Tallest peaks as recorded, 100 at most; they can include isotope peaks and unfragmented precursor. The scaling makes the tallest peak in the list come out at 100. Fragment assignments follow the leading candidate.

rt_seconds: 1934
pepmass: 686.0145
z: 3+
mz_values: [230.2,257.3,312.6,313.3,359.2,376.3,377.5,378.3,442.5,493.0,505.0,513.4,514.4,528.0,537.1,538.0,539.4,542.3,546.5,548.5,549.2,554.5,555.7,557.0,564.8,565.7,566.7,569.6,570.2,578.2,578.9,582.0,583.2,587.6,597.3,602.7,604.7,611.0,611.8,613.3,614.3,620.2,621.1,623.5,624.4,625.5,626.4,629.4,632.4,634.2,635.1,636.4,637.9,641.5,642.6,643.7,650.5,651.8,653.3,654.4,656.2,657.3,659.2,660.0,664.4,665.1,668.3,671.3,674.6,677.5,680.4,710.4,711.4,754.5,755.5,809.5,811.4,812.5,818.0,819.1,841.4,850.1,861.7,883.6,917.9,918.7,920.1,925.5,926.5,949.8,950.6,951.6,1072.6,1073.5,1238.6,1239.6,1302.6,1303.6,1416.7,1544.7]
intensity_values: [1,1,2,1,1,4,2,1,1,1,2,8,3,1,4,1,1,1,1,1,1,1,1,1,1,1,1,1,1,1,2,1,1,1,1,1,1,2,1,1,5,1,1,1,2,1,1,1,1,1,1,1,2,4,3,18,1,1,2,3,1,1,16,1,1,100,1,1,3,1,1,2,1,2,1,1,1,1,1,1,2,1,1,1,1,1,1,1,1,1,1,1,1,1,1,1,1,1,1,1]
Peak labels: 376.3: y1+, 513.4: y2+, 514.4: y2+ iso1, 537.1: b7++, 614.3: y8-H2O++, 624.4: y3-NH3+, 625.5: y3-NH3+ iso1, 641.5: y3+, 643.7: b9-NH3++, 665.1: y9-H2O++, 754.5: y4+
First choice: [TMT6plex]-EM[Oxidation]GFTNM[Oxidation]TEIQHK[TMT6plex]
ID confidence: 0.99
Also possible: none
Calculated monoisotopic mass: 2055.0171 Da | Bonds covered: 5 of 12 | Organism: Homo sapiens | Precursor neutral mass: 2055.022 Da

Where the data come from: Species of origin: Homo sapiens. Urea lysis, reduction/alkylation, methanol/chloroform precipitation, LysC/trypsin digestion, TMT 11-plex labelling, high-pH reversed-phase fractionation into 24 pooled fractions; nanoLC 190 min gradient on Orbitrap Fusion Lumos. Conditions of this sample: run type: fraction series; strain: Jurkat; material: cells; health: T-cell acute lymphoblastic leukemia cell line; time: 4 hours; tmt channels: vehicle (DMSO) x3, ALV1 1 µM, ALV2 1 µM; fraction: 22. The digestion used trypsin. Instrument used: Orbitrap Fusion Lumos. Fragmentation used: CID. Fragment masses are of low resolution, good to about 0.5 m/z.